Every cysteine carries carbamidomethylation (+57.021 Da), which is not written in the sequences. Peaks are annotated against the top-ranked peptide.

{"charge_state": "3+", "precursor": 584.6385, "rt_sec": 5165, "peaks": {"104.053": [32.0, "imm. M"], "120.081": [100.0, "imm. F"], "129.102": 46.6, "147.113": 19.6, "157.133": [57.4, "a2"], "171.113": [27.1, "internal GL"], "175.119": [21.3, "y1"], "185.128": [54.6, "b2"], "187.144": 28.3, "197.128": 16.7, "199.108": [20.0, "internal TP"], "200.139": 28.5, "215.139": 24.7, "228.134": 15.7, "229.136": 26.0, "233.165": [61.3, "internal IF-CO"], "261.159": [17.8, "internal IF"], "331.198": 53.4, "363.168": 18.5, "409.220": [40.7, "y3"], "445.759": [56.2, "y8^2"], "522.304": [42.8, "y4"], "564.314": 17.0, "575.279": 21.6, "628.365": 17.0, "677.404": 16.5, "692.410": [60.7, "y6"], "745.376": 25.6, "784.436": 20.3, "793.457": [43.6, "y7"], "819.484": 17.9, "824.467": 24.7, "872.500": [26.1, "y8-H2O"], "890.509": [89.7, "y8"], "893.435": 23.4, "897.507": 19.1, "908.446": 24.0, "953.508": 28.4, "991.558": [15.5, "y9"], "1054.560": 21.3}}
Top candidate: LAMENTTTPTGLIFSR
Reliability: confident, 99%
Could also be: none in contention
Mods: none | Molecular formula: C76H126N20O25S | Precursor error: +0.7 ppm | Share of listed intensity explained: 58% | Backbone bonds with an ion: 8 of 15 | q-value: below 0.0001 | Neutral mass: 1750.894 Da

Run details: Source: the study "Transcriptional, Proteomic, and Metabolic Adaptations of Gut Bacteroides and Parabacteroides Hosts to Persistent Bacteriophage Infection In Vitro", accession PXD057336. The proteins underwent trypsin digestion. For these measurements the instrument was Orbitrap Exploris 480 and fragmentation was done by HCD.